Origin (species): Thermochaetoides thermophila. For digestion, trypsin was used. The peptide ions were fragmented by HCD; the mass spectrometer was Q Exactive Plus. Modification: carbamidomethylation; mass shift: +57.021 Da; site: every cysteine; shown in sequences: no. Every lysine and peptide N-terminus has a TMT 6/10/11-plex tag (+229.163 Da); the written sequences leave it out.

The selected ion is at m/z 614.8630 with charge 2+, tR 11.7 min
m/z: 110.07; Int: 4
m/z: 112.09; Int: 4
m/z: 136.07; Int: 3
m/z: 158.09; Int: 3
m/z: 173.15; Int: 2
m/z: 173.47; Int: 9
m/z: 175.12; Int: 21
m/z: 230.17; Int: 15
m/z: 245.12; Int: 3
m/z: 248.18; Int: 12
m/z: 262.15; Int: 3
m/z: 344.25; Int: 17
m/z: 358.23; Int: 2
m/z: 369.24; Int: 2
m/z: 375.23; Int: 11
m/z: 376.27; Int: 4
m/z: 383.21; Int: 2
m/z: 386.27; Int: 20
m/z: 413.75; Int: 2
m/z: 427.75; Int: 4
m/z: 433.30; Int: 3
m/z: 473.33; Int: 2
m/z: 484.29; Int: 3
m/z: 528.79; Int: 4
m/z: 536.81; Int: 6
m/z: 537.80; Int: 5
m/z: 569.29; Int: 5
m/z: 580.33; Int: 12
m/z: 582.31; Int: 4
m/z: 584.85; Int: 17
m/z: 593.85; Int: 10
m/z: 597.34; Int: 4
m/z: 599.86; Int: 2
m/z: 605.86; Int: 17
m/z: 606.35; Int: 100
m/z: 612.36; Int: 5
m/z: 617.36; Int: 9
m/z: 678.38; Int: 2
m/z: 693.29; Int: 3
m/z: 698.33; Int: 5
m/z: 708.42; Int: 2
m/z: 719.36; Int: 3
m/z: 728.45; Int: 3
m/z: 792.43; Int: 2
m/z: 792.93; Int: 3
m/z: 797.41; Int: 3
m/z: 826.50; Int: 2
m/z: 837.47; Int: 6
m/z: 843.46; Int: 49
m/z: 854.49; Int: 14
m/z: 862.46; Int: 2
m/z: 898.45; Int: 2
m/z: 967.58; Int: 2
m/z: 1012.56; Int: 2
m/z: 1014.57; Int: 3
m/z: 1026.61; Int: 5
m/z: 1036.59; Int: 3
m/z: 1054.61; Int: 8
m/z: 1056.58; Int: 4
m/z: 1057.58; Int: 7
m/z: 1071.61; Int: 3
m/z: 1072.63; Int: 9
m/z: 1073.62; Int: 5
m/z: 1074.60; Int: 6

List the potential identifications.
RPEIEISR 0.98

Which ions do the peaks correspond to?
y1 (175.12) | y2 (262.15) | y3 (375.23) | y5 (617.36) | y7 (843.46) | b1 (386.27) | b3 (612.36) | b5 (854.49) | b5 2+ (427.75) | b6 (967.58) | b6 2+ (484.29) | b7 (1054.61) | y1-NH3 (158.09) | y2-NH3 (245.12) | b4-NH3 (708.42) | b5-NH3 (837.47) | b7-H2O (1036.59) | a5 (826.50) | a7 (1026.61) | p-H2O 2+ (605.86) | p-NH3 2+ (606.35) | int PEIEI (582.31) | immonium R-NH3 (112.09) | intact tag (230.17)